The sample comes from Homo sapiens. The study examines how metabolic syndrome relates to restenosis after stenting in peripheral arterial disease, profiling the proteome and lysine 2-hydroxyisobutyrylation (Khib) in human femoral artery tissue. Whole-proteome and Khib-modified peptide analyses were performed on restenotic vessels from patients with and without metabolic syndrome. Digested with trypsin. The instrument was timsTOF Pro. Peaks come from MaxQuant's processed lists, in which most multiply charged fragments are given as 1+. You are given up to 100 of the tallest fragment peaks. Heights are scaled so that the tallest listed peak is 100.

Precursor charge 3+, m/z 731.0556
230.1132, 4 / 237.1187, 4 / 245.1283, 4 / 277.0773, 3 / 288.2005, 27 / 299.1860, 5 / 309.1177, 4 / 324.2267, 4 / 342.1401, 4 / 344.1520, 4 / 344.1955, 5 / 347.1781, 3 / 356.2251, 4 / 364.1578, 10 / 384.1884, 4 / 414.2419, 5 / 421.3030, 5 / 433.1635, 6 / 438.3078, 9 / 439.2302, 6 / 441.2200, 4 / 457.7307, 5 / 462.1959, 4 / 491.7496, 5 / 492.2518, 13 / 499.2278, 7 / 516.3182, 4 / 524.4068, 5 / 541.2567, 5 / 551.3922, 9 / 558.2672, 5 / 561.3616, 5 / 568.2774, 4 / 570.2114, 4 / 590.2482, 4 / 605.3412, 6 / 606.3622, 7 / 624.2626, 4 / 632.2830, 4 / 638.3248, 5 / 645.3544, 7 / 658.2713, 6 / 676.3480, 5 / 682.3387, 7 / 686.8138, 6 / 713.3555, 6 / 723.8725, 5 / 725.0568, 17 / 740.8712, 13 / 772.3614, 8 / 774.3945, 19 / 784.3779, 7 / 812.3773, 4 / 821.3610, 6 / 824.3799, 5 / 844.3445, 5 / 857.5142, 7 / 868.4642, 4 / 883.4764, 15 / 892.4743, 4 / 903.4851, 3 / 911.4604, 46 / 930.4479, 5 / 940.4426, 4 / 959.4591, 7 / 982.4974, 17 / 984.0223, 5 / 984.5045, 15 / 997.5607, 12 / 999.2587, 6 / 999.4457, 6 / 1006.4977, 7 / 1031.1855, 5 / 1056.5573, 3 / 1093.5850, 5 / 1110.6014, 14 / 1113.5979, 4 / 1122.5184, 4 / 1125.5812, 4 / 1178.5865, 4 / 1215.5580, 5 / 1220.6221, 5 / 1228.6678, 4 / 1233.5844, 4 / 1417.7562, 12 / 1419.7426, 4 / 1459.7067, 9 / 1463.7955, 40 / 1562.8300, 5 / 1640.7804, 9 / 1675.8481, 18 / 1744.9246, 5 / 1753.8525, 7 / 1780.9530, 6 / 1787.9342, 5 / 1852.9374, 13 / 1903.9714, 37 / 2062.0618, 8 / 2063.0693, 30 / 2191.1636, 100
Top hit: KPLVLC[+57.0215]GDLNVAHEEIDLR
Posterior probability: 0.99
PTMs: carbamidomethylation on C6 | Molecular formula: C95H159N27O30S | Calculated monoisotopic mass: 2190.1467 Da | Precursor error: -0.8 ppm | Matched intensity: 50% | From protein: DNA repair nuclease/redox regulator APEX1 (APEX1, P27695) | Residues: 203-221
Annotation: 288.20 y2; 438.31 b4; 491.75 y8^2+; 516.32 y4; 551.39 b5; 605.34 b11^2+; 645.35 y5; 725.06 prec-H2O^3+; 740.87 y13^2+; 774.39 y6; 812.38 y14-NH3^2+; 883.48 b8; 911.46 y7; 982.50 y8; 1093.59 b10-NH3; 1110.60 b10; 1178.59 y10-NH3; 1417.76 b13; 1640.78 y14; 1675.85 b15; 1753.85 y15; 1852.94 y16; 1903.97 b17; 2063.07 y18; 2191.16 prec